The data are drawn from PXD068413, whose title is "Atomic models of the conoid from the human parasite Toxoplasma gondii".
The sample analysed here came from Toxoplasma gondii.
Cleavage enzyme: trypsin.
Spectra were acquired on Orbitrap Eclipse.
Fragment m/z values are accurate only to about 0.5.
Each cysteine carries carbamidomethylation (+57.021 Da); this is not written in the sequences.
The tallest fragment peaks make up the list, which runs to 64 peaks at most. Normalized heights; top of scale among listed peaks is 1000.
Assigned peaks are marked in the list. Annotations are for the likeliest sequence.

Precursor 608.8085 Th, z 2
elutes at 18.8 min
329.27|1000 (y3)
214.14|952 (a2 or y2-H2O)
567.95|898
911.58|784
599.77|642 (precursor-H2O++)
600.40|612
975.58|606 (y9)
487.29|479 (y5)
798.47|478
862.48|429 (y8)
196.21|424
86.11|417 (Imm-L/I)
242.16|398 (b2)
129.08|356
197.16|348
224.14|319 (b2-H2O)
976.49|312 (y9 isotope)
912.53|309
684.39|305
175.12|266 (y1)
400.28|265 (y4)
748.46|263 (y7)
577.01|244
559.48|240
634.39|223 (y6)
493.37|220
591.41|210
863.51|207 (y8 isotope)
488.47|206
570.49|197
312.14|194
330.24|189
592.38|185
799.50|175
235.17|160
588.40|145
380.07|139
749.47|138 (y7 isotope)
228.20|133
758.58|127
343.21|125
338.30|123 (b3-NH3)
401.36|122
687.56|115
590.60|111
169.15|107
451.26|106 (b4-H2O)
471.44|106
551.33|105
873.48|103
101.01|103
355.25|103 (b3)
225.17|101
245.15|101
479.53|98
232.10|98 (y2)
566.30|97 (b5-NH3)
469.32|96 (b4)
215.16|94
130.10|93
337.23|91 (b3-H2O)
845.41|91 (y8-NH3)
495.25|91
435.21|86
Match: QILNNM[Oxidation]SAPGR
Estimated confidence: 0.99
Precursor mass error: -0.5 ppm
Cleavages seen: 9 of 10
Precursor neutral mass: 1215.602 Da
Residues the ladder does not order: Q1-I2